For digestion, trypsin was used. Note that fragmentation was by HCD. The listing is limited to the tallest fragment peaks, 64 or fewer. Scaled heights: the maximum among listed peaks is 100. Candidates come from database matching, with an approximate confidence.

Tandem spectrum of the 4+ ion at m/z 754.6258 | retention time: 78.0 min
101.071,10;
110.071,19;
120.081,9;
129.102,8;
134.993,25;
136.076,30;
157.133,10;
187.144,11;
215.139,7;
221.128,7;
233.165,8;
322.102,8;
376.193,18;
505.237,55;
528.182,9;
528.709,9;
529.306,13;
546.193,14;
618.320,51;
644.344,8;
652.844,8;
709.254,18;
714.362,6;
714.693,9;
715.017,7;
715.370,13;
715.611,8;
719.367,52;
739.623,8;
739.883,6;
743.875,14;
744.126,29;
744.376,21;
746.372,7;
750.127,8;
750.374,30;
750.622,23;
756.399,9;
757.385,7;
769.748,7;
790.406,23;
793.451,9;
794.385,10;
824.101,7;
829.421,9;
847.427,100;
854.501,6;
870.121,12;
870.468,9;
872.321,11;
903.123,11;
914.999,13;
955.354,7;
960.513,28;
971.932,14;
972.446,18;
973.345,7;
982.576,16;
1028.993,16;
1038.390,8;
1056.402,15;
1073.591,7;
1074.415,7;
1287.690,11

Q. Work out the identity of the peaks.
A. [(101.071, "Imm-Q"), (110.071, "Imm-H"), (136.076, "Imm-Y"), (187.144, "int TI-CO"), (215.139, "int TI"), (322.102, "b2"), (376.193, "y3"), (505.237, "y4"), (528.182, "b4-H2O"), (528.709, "b8-H2O^2+"), (529.306, "y14^3+"), (546.193, "b4"), (618.320, "y5"), (709.254, "b5"), (719.367, "y6"), (750.127, "precursor-H2O^4+"), (750.374, "precursor-NH3^4+"), (750.622, "precursor-NH3^4+ isotope"), (769.748, "y20^3+"), (790.406, "y7"), (793.451, "y14^2+"), (824.101, "y21^3+"), (829.421, "y8-H2O"), (847.427, "y8"), (872.321, "b6"), (914.999, "y16^2+"), (955.354, "b7-H2O"), (960.513, "y9"), (1056.402, "b8-H2O"), (1073.591, "y10"), (1074.415, "b8")]

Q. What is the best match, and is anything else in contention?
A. (+43.01)-DYSHYYTTIQDLRDKILGATIENSR
P(correct): 99%

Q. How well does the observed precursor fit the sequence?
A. theoretical_mz=754.6256; error=+0.2 ppm.

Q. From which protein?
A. Keratin, type I cytoskeletal 19 (KRT19, P08727), residues 126 to 150.

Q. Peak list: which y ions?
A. y3, y4, y5, y6, y7, y8, y9, y10, y14, y16, y20 and y21.

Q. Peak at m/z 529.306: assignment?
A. That's y14^3+ at m/z 529.306, in other words the last 14 residues (LRDKILGATIENSR), charge 3+.